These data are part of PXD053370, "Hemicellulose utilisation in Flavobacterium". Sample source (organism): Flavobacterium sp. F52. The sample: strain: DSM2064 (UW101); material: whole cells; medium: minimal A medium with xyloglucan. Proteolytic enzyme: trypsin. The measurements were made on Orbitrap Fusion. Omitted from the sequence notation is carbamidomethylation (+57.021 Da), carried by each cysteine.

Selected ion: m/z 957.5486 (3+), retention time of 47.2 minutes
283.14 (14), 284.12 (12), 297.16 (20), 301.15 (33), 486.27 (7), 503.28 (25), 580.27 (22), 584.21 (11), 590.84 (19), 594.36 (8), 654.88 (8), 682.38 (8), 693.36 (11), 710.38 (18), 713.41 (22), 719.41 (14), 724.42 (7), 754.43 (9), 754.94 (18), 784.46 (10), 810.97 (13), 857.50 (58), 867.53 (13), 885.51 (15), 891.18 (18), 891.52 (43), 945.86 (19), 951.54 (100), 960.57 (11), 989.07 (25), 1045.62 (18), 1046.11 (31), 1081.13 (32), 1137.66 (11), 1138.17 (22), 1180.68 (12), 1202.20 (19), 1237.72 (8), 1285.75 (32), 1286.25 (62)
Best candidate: QATPAQIALGWLLAQKPWIAPIPGTTK - firm
Matched intensity: 88%; Cleavages seen: 15 of 26; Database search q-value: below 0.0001
What each peak is:
283.14 14 b3-H2O
284.12 12 b3-NH3
297.16 20 internal-PAQ
301.15 33 b3
486.27 7 ?
503.28 25 y5
580.27 22 b6-NH3
584.21 11 ?
590.84 19 y11++
594.36 8 internal-PAQIAL
654.88 8 y12++
682.38 8 a7
693.36 11 b7-NH3
710.38 18 b7
713.41 22 y7
719.41 14 ?
724.42 7 ?
754.43 9 y14++
754.94 18 ?
784.46 10 y8
810.97 13 y15++
857.50 58 y24+++
867.53 13 y16++
885.51 15 b17-H2O++
891.18 18 y25+++
891.52 43 y25+++ iso1
945.86 19 ?
951.54 100 b10
960.57 11 y17++
989.07 25 y18++
1045.62 18 y19++
1046.11 31 y19++ iso1
1081.13 32 y20++
1137.66 11 y21++
1138.17 22 y21++ iso1
1180.68 12 y11
1202.20 19 ?
1237.72 8 ?
1285.75 32 y24++
1286.25 62 y24++ iso1